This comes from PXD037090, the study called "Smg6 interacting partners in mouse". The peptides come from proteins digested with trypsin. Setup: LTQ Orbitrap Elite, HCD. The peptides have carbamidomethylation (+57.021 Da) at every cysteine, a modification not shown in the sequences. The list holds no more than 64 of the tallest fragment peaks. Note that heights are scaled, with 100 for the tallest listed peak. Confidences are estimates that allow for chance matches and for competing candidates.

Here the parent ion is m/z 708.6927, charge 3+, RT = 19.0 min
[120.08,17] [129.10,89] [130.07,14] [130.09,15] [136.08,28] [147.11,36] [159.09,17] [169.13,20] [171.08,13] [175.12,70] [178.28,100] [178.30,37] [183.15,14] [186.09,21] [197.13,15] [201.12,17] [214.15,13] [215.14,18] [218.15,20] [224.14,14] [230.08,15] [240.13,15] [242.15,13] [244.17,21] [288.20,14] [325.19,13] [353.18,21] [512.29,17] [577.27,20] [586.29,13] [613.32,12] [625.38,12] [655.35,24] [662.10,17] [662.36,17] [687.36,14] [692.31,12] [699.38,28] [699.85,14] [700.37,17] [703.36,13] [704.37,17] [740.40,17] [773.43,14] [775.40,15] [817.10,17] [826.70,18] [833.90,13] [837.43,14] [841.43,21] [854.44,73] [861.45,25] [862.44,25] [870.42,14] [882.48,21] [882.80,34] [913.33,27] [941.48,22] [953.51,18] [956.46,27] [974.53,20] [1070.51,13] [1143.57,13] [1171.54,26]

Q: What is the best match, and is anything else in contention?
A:
1. AAVRQEWDNTVNDLTVHR: almost certain, 99%

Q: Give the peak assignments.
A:
159.09  imm W
175.12  y1
214.15  a3
224.14  b3-H2O
242.15  b3
512.29  y4
577.27  b10-H2O++
586.29  b10++
625.38  y5
655.35  b6
740.40  y6
837.43  y7-NH3
841.43  b7
854.44  y7
953.51  y8
956.46  b8
1070.51  b9
1171.54  b10